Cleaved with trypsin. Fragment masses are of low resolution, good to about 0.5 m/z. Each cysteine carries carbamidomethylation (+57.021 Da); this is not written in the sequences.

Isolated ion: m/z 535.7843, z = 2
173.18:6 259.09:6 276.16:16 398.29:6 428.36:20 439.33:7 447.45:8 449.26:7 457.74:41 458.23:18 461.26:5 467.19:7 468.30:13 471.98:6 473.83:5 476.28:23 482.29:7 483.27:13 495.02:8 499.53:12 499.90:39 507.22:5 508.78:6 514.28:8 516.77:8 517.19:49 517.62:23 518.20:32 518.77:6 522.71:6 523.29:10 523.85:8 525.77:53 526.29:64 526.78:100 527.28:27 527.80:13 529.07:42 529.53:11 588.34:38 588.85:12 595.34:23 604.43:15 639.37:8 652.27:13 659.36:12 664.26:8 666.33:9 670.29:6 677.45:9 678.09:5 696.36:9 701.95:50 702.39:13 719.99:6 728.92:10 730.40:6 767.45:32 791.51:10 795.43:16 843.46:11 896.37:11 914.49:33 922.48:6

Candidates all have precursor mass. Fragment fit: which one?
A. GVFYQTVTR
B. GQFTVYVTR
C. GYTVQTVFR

Candidate A: GVFYQTVTR.

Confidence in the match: almost certain, 99%
Marked peaks: 476.28 y4; 604.43 y5; 767.45 y6; 914.49 y7; 457.74 y7²⁺; 507.22 y8²⁺; 467.19 b4; 595.34 b5; 696.36 b6; 795.43 b7; 259.09 y2-NH3; 449.26 b4-H2O; 439.33 a4; 276.16 y2 or a3; 526.78 p-H2O²⁺